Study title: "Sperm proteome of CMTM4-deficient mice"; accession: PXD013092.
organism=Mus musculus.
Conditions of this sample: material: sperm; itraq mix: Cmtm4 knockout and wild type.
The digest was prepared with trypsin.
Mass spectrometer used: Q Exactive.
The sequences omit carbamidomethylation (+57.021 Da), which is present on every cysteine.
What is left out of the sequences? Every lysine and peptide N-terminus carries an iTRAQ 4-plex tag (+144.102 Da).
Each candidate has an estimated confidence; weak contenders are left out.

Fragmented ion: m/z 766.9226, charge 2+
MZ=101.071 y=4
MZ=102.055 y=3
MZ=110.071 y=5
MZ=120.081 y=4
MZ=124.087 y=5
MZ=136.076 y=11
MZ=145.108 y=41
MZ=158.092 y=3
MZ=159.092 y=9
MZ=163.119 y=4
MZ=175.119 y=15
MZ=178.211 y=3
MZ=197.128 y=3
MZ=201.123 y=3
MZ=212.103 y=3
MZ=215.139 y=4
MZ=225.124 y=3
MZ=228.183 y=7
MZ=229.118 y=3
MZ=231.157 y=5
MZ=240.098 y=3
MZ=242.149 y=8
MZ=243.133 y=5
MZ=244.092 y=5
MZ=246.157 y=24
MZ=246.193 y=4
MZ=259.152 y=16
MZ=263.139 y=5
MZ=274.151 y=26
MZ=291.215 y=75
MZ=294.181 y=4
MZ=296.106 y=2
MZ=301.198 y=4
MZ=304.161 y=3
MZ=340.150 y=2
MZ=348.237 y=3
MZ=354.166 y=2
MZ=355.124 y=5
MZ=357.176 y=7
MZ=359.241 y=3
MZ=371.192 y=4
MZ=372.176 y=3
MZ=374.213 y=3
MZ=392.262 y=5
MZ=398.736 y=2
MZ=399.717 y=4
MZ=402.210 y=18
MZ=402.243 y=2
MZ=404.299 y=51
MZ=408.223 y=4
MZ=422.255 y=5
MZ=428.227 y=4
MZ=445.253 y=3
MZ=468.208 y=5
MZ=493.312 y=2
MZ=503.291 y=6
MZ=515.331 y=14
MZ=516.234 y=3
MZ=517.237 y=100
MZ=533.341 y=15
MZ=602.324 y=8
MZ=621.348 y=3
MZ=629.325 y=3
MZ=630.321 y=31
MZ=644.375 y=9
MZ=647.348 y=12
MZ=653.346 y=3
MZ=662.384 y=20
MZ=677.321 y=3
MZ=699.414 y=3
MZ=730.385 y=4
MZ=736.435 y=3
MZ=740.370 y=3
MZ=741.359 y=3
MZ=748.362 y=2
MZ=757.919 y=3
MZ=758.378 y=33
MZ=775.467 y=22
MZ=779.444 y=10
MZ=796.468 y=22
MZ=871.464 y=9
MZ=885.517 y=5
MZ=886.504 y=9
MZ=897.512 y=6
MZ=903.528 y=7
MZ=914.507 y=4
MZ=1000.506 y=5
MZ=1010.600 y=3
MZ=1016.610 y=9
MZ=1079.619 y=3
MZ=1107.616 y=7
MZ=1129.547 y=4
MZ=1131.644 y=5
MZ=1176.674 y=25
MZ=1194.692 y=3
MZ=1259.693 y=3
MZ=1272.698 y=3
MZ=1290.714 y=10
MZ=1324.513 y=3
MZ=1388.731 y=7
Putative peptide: EQDLQLEELK [secure]
Explained intensity: 66%
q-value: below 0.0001
Protein: General vesicular transport factor p115 (Uso1, Q9Z1Z0)
Measured neutral mass: 1531.831 Da
Order taken from the database: none
Fragment ions:
| m/z | ion |
|---|---|
| 101.071 | immonium Q |
| 102.055 | immonium E |
| 145.108 | cleaved tag |
| 201.123 | int DL-28 |
| 215.139 | int LE-28 |
| 225.124 | int LE-18 |
| 229.118 | int DL |
| 242.149 | int LQ |
| 243.133 | int LE |
| 244.092 | int QD |
| 246.157 | a1 |
| 274.151 | b1 |
| 291.215 | y1 |
| 354.166 | int LEE-18 |
| 357.176 | int QDL |
| 371.192 | int QLE |
| 372.176 | int LEE |
| 374.213 | a2 |
| 402.210 | b2 |
| 404.299 | y2 |
| 515.331 | y3-18 |
| 517.237 | b3 |
| 533.341 | y3 |
| 602.324 | a4 |
| 621.348 | y9-18(2+) |
| 630.321 | b4 |
| 644.375 | y4-18 |
| 662.384 | y4 |
| 730.385 | a5 |
| 740.370 | b5-18 |
| 741.359 | b5-17 |
| 757.919 | p-18(2+) |
| 758.378 | b5 |
| 775.467 | y5 |
| 871.464 | b6 |
| 885.517 | y6-18 |
| 886.504 | y6-17 |
| 903.528 | y6 |
| 1000.506 | b7 |
| 1016.610 | y7 |
| 1129.547 | b8 |
| 1131.644 | y8 |
| 1259.693 | y9 |